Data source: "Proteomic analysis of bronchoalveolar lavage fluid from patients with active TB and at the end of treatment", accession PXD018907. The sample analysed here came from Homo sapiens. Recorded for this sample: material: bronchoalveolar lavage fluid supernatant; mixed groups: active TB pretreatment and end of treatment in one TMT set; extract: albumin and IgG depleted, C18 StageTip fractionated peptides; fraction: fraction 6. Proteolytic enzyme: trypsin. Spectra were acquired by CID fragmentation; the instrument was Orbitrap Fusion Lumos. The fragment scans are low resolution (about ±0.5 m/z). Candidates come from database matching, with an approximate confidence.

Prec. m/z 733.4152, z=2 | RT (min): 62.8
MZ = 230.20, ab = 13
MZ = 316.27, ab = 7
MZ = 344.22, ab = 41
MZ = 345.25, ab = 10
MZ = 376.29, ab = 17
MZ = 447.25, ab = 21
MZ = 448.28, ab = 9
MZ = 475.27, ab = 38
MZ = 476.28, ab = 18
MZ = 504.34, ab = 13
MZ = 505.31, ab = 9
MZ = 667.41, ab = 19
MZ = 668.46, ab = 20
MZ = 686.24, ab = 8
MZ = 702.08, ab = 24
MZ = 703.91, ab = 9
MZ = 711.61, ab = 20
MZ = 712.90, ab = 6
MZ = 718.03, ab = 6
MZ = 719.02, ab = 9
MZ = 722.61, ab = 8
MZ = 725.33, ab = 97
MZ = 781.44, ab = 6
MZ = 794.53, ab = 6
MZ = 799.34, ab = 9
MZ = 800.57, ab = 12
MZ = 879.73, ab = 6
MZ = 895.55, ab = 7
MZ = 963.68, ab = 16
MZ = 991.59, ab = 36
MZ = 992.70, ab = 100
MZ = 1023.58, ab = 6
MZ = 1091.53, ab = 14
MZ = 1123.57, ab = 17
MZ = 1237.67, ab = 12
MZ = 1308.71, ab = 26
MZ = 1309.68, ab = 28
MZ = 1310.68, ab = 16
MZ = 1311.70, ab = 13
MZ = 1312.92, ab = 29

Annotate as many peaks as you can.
{"376.29": "y1", "504.34": "y2", "667.41": "y3", "991.59": "y6", "344.22": "b1", "475.27": "b2", "686.24": "b4", "799.34": "b5", "781.44": "b5-H2O", "316.27": "a1", "447.25": "a2", "725.33": "parent-NH3++"}

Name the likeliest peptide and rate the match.
[TMT6plex]-NMPNLYQK[TMT6plex] - 0.99

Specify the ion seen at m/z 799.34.
The peak at m/z 799.34 is assigned to b5, which represents the first 5 residues (NMPNL), charge 1+.

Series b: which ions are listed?
b1, b2, b4 and b5.